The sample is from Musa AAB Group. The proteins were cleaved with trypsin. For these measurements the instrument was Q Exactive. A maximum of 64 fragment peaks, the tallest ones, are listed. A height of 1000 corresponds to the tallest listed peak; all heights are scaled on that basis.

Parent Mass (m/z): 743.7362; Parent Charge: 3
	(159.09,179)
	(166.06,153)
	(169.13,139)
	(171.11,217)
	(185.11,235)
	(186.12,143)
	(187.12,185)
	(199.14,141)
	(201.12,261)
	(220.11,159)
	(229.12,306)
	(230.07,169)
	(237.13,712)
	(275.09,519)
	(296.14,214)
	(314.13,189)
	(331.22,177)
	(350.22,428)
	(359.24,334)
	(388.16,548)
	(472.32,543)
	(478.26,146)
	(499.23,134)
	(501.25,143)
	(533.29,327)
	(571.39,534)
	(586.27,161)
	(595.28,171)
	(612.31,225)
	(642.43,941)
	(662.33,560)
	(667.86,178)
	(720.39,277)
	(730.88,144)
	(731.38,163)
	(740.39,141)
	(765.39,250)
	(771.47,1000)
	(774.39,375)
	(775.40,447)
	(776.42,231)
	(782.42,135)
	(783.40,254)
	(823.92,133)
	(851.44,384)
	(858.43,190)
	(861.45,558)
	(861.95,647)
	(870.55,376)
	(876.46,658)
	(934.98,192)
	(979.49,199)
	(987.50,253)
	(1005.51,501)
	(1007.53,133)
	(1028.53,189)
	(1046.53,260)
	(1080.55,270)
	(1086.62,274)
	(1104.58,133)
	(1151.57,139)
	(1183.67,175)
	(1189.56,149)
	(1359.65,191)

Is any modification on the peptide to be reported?
No.

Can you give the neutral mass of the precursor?
In daltons, 2228.187, from (m/z − 1.00728) × 3.

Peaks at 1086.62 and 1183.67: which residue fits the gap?
The residue matching the gap of 97.05 is proline (P), residue mass 97.05.

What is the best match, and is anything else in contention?
VAPTYHLYTPSEVEAVIARL
Confidence in the match: 0.99

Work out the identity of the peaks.
359.24 → y3
472.32 → y4
571.39 → y5
642.43 → y6
771.47 → y7
870.55 → y8
1086.62 → y10
1183.67 → y11
171.11 → b2
782.42 → b7
1046.53 → b9
1359.65 → b12
1028.53 → b9-H2O
314.13 → internal PSE
499.23 → internal PTYH
612.31 → internal PTYHL
Likely co-fragmented peptide: VHILTDGRDVLDGSSVGFVETLESDLAK (4+), giving b2 237.13, b3 350.22, y5 533.29, y6 662.33, y9 1005.51, b9 1007.53, y10 1104.58